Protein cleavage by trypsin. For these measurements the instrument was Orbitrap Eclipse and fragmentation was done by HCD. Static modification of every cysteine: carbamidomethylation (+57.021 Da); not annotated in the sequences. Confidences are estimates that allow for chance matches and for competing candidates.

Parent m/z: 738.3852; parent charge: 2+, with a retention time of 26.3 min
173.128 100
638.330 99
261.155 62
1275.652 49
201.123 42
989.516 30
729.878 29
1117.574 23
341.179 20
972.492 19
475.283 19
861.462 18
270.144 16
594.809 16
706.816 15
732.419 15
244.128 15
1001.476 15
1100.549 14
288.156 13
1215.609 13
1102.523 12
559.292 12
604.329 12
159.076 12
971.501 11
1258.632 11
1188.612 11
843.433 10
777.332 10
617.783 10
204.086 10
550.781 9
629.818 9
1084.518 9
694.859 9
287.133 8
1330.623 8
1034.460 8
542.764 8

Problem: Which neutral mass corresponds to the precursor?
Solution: Take the m/z, subtract 1.00728, multiply what remains by 2, and you get 1474.756 Da.

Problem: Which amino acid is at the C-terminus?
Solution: The residue is lysine (K).

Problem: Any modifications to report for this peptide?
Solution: No, none to report.

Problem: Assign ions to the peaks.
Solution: 261.155 is y2 +NK, 475.283 is y4 +TI, 604.329 is y5 +E, 732.419 is y6 +K, 861.462 is y7 +E, 989.516 is y8 +Q, 1117.574 is y9 +Q, 559.292 is y9^2+, 1188.612 is y10 +A, 594.809 is y10^2+, 1275.652 is y11 +S, 638.330 is y11^2+, 694.859 is y12^2+ +I, 201.123 is b2 +SI, 288.156 is b3 +S, 1001.476 is b9, 1102.523 is b10 +T, 1215.609 is b11 +I, 244.128 is y2-NH3, 843.433 is y7-H2O, 971.501 is y8-H2O, 972.492 is y8-NH3, 1100.549 is y9-NH3, 550.781 is y9-NH3^2+, 1258.632 is y11-NH3, 629.818 is y11-NH3^2+, 270.144 is b3-H2O, 341.179 is b4-H2O, 1084.518 is b10-H2O, 542.764 is b10-H2O^2+, 173.128 is a2, 729.878 is prec-NH3^2+, 159.076 is int. SA, 287.133 is int. SAQ

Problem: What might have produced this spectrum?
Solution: SISAQQEKETINK - 99%

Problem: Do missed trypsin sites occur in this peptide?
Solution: Count: 1. Location: after K8.

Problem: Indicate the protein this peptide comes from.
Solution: ATP synthase subunit b (Atp5pb, A0A8C2M2B3), residues 227 to 239; the same sequence is also encoded elsewhere (other genes: 1).

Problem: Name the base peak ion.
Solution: The peak at m/z 173.128 belongs to a2, i.e. the first 2 residues (SI), charge 1+, minus CO.

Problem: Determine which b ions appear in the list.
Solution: b2, b3, b9, b10 and b11.